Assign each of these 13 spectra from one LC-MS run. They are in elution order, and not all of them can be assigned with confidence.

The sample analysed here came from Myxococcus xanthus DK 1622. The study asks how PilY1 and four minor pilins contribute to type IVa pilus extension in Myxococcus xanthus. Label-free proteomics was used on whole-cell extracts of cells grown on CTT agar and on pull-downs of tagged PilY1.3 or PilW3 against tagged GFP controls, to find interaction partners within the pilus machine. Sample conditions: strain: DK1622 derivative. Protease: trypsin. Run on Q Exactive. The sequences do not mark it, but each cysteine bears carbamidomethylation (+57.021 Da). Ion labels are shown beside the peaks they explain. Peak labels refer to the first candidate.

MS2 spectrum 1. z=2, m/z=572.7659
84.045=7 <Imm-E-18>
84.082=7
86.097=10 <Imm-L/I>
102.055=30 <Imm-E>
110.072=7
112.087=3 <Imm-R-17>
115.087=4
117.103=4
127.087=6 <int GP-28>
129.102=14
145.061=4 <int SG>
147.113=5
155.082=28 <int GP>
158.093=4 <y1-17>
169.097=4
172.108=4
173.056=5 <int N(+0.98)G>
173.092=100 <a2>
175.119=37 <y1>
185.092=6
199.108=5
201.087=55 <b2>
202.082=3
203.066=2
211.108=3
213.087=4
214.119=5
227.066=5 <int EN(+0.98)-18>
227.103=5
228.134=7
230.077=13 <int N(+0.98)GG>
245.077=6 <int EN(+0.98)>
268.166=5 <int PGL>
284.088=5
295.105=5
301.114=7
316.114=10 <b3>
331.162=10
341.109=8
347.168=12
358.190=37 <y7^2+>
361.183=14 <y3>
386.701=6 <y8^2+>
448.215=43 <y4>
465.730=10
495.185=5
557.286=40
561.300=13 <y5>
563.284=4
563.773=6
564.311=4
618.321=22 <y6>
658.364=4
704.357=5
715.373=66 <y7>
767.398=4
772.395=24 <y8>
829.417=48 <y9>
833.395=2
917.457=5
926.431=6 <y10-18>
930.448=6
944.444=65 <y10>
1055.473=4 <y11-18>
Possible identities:
- AEN(+0.98)GGPGLSGER | 0.99
Intensity explained: 75%; Species: Myxococcus xanthus; Neutral mass: 1143.517 Da

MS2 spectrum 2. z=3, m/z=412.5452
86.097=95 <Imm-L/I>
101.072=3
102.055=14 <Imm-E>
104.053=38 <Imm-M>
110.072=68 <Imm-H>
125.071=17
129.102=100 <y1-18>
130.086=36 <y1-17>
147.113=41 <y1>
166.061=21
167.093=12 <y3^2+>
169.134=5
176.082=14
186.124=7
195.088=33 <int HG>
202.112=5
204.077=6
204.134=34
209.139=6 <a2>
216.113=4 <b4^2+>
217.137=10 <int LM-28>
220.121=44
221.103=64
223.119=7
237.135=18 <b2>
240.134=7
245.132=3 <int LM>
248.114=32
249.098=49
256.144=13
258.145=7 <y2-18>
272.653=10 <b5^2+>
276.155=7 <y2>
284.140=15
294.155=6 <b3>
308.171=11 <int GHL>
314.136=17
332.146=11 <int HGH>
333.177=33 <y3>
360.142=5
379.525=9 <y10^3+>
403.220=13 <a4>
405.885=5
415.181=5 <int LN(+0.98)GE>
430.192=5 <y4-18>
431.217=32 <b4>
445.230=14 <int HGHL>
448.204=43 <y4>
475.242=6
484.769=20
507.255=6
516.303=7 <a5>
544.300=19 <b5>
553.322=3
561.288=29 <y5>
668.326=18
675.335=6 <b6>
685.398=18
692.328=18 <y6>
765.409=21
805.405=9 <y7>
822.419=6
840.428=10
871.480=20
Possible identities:
- VHGHLMLN(+0.98)GEK | 0.99
Intensity explained: 61%; Species: Myxococcus xanthus; Neutral mass: 1234.614 Da

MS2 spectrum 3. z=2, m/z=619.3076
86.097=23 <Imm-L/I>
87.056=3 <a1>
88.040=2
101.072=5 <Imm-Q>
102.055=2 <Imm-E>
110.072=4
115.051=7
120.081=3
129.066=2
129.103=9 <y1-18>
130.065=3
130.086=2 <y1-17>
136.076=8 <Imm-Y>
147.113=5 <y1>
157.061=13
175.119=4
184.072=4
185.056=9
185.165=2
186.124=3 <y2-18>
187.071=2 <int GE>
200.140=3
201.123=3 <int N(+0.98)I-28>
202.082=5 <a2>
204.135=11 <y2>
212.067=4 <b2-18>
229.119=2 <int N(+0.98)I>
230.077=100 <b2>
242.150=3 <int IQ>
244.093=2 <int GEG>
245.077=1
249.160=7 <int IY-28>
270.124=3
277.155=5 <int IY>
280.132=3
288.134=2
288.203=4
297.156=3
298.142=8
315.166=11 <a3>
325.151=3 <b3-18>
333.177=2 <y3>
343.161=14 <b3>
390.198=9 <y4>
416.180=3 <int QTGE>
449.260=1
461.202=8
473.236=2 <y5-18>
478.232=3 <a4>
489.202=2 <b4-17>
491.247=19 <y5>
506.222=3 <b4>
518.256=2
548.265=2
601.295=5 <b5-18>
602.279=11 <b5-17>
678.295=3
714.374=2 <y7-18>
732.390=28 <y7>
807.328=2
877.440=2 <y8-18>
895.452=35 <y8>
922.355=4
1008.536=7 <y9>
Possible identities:
- NN(+0.98)IYIQTGEGK | 0.65
- N(+0.98)NIYIQTGEGK | 0.35
The fragments leave the site open.
Species: Myxococcus xanthus; Neutral mass: 1236.601 Da

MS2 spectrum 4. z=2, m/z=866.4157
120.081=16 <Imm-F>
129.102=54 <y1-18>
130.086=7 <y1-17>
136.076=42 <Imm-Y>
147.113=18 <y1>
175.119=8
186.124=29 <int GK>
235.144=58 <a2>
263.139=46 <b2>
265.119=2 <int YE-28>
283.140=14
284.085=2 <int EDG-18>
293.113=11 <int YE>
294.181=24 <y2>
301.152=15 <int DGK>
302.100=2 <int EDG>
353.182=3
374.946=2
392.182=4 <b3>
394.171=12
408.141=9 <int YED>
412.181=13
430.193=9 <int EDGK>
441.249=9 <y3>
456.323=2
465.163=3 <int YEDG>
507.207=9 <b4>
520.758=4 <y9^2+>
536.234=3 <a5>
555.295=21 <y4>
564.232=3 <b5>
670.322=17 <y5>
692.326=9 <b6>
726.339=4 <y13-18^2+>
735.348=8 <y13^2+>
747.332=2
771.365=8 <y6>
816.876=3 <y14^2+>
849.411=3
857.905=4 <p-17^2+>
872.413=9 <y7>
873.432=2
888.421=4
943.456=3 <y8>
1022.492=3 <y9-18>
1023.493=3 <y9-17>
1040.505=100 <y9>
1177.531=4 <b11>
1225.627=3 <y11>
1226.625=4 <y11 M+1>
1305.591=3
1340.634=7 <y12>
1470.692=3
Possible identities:
- VYEDGKPATTN(+0.98)NFFK | 0.99
Intensity explained: 89%; Species: Myxococcus xanthus; Neutral mass: 1730.817 Da

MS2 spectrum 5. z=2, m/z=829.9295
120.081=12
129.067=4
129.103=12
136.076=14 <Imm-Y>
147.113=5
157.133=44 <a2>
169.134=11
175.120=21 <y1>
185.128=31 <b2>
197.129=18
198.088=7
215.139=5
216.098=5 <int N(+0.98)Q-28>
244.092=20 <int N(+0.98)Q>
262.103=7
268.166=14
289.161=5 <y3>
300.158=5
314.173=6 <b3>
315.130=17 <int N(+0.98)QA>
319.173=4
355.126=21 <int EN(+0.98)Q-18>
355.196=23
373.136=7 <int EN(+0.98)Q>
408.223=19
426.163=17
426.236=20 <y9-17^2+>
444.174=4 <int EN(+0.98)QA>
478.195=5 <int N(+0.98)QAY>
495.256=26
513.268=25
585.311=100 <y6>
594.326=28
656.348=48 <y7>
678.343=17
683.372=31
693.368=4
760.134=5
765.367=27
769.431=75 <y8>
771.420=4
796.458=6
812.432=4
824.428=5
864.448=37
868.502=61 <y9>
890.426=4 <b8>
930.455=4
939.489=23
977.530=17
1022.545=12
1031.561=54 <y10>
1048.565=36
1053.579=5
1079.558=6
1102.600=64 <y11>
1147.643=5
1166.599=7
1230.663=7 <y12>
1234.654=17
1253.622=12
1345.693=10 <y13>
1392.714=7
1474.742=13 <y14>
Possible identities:
- AIEN(+0.98)QAYVLAPAQGGR | 0.99
Intensity explained: 55%; Species: Myxococcus xanthus; Neutral mass: 1657.844 Da

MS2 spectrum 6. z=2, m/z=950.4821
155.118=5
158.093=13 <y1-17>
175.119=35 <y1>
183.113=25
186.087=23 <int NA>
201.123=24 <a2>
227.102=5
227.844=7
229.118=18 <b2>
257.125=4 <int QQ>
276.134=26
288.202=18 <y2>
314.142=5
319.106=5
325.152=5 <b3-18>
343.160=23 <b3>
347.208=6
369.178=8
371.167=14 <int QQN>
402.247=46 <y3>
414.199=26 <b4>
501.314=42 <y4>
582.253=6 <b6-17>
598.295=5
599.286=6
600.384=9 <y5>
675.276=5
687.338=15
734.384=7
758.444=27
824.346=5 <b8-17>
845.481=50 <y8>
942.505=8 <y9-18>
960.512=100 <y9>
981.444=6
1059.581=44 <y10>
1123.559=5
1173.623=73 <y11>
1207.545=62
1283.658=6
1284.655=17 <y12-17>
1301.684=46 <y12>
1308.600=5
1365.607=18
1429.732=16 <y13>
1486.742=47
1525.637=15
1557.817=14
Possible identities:
- N(+0.98)LNAGQQNVDSGTVVNLR | 0.95
Intensity explained: 67%; Species: Myxococcus xanthus; Neutral mass: 1898.950 Da

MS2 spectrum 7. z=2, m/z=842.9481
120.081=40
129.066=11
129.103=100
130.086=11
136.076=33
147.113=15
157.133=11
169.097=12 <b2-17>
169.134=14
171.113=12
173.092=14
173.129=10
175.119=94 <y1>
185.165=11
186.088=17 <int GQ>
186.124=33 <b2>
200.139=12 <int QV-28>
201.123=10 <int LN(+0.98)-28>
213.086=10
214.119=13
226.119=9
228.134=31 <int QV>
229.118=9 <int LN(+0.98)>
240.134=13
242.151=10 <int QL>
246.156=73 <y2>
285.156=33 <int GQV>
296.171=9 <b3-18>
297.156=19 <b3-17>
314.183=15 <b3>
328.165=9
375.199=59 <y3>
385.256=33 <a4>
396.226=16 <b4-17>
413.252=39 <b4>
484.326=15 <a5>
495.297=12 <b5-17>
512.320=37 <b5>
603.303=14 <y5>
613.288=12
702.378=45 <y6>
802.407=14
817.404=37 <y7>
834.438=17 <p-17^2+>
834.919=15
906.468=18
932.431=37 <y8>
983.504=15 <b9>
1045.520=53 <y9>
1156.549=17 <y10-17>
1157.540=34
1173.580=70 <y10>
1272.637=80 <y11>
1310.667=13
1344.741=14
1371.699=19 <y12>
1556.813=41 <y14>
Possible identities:
- KGQVVQLN(+0.98)DVLDEAR | 0.99
Intensity explained: 70%; Species: Myxococcus xanthus; Neutral mass: 1683.882 Da

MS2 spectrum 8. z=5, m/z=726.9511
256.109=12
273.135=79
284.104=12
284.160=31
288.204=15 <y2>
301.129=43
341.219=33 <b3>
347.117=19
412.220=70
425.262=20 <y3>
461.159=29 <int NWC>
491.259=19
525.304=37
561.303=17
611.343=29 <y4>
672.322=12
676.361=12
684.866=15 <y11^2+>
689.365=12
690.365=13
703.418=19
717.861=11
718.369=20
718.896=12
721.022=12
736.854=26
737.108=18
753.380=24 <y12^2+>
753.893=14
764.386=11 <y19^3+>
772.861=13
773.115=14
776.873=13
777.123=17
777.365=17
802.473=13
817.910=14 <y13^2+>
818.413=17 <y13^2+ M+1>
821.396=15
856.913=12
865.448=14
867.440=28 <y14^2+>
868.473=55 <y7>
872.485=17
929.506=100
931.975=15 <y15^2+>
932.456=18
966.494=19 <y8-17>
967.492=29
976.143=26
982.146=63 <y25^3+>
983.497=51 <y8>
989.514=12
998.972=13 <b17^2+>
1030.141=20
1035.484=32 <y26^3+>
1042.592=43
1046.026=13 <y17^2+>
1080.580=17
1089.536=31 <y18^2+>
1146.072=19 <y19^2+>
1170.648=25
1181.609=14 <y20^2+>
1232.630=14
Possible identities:
- LINWCPSCHTALSDLEVEHQEKN(+0.98)GSIWHIR | 0.98
Intensity explained: 37%; Species: Myxococcus xanthus; Neutral mass: 3629.719 Da

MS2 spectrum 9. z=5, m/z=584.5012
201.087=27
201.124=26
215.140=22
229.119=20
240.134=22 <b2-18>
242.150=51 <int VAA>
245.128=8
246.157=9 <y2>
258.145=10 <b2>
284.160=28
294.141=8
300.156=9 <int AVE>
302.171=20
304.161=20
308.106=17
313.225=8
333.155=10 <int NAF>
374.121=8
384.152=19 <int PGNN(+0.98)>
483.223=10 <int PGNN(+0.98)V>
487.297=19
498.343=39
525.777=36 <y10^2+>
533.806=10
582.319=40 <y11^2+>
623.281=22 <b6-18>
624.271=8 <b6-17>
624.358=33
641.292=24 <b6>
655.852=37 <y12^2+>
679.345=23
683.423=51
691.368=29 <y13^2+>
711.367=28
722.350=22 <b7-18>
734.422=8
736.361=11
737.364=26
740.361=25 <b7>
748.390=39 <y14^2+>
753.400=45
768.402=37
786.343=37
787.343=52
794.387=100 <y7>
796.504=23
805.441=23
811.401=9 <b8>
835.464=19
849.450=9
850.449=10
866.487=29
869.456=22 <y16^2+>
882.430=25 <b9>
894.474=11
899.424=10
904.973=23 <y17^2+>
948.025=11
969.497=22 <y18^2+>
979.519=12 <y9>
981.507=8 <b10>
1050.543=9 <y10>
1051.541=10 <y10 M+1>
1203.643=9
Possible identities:
- EKPGNN(+0.98)VAAVEAELNAFLAGKPHEANAR | 0.60
- EKPGN(+0.98)NVAAVEAELNAFLAGKPHEANAR | 0.35
The fragments leave the site open.
Species: Myxococcus xanthus; Neutral mass: 2917.470 Da

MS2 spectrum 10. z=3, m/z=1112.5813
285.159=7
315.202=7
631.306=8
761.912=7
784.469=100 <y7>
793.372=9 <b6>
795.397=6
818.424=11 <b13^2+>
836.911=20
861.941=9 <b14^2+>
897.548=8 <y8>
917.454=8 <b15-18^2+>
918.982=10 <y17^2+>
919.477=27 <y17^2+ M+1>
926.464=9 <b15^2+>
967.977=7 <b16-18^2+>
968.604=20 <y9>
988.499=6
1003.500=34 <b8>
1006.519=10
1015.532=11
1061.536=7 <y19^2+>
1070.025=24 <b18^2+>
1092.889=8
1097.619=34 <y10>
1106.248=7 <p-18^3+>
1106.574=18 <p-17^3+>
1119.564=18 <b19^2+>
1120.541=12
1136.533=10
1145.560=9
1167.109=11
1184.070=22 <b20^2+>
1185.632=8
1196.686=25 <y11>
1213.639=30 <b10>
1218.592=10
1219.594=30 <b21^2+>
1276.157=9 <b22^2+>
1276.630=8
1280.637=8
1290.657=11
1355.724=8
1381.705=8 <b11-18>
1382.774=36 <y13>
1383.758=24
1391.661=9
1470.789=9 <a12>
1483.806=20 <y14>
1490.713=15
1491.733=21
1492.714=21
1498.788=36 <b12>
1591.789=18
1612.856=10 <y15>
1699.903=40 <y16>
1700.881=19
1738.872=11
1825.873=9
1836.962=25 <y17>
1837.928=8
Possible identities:
- ERYWGTPLPLWVHSETGEVEAIPSLQALR selected as M+1 | 0.90
Intensity explained: 66%; Species: Myxococcus xanthus; Neutral mass: 3334.722 Da (M+1 peak)

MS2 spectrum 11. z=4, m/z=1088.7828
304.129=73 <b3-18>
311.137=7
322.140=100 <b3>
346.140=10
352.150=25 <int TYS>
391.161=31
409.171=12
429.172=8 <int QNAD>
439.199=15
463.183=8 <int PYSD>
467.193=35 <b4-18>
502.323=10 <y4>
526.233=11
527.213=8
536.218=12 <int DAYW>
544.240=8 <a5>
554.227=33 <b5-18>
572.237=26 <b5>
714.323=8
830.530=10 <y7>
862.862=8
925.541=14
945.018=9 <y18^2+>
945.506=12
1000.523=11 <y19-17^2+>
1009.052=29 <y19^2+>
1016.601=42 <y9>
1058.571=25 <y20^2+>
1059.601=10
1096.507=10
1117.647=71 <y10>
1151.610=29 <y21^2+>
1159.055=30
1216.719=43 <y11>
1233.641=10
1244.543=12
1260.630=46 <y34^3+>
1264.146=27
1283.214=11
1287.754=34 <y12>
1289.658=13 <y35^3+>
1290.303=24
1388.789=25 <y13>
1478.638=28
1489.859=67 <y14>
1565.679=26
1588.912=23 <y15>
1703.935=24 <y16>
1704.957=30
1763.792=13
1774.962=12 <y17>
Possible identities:
- GYTYSPYSDVSTHLEDAYWVQNADVTTAVTGESLKEILK selected as M+1 | 0.90
Intensity explained: 70%; Species: Myxococcus xanthus; Neutral mass: 4351.102 Da (M+1 peak)

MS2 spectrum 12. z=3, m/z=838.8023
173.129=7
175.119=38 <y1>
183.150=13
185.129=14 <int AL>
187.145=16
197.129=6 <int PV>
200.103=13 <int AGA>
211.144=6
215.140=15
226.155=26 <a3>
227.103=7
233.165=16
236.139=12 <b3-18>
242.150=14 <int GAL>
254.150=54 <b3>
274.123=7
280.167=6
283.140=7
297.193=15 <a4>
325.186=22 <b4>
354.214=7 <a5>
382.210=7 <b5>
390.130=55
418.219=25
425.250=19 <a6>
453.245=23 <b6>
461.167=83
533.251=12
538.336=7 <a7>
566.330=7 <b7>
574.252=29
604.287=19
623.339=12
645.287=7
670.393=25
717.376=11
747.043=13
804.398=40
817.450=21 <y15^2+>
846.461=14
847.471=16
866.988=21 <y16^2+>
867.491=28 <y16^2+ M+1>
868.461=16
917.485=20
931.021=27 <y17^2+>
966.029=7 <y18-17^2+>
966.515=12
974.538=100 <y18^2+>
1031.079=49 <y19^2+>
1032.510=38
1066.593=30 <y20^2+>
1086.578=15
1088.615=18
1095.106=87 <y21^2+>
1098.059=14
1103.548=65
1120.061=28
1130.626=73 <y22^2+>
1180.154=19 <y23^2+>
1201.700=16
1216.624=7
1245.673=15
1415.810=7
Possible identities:
- GPVAGALSQVSFGSLLKEAGEALRR selected as M+1 | 0.90
Intensity explained: 50%; Species: Myxococcus xanthus; Neutral mass: 2513.385 Da (M+1 peak)

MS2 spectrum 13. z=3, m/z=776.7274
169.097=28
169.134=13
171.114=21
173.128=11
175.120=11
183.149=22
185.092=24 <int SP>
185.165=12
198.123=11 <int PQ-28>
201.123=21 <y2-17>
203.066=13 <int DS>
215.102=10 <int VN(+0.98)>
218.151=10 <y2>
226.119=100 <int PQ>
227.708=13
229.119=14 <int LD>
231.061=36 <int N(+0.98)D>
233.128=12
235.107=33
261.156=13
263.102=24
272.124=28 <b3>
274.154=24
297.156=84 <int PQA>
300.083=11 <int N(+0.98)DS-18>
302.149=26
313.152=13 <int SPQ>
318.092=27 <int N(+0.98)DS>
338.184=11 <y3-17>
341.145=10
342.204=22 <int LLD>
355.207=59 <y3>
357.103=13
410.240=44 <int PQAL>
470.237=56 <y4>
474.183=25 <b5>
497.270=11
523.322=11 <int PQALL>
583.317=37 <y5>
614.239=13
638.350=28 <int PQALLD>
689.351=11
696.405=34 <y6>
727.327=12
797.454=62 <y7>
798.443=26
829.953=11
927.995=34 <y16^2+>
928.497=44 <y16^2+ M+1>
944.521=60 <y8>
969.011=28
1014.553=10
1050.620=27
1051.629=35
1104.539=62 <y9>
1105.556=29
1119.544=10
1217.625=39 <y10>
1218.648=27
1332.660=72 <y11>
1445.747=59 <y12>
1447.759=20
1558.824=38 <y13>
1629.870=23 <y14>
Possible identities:
- GVN(+0.98)DSPQALLDLCFTLLDHAK | 0.85
- GVNDSPQALLDLCFTLLDHAK selected as M+1 | 0.05
Either deamidation, or the instrument picked a heavier isotope.
Intensity explained: 69%; Species: Myxococcus xanthus; Neutral mass: 2327.160 Da